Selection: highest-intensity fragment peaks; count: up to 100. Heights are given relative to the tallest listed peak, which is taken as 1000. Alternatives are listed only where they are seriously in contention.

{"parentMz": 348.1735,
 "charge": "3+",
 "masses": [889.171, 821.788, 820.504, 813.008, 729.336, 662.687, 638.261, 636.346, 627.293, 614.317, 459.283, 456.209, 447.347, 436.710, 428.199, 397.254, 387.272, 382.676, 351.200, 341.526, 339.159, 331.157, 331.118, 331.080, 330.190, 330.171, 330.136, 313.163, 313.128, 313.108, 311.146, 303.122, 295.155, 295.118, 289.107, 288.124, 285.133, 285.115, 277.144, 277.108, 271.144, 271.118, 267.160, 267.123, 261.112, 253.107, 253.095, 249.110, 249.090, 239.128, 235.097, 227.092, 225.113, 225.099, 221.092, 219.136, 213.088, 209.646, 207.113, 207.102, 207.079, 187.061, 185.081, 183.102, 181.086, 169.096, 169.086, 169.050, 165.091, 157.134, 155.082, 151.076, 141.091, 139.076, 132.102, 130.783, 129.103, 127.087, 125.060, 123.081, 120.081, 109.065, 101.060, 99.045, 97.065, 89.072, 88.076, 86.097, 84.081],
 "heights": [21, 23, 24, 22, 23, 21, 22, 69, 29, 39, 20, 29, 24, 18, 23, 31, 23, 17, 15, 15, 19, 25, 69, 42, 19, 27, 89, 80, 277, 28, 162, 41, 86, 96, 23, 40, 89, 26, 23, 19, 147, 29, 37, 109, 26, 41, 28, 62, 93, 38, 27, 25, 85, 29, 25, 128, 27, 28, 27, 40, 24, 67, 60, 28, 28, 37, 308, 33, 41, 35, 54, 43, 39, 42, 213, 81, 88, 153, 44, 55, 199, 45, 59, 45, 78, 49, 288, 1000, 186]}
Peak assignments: 132.102 is y1 | 636.346 is y5 | 155.082 is b2 | 261.112 is b5^2+ | 339.159 is b6^2+ | 382.676 is b7^2+ | 456.209 is b8^2+ | 127.087 is a2 | 86.097 is imm L/I | 120.081 is imm F
Putative peptide: GPDHNRSFI
How sure: 0.99
PTMs: none
Molecular formula: C45H67N15O14
Theoretical neutral mass: 1041.4992 Da
Error: -0.5 ppm
Share of listed intensity explained: 28%
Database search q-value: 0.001
Protein: ATP-dependent RNA helicase A (DHX9, Q08211)
Taxon: Homo sapiens
Measured neutral mass: 1041.499 Da

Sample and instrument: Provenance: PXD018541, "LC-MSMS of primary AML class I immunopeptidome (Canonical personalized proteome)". The sample was obtained from Homo sapiens. Conditions of this sample: material: leukemic blasts; clinical group: acute myeloid leukemia; extract: MHC class I peptides. No protease was used to prepare these peptides. What were the spectra measured on? Q Exactive HF.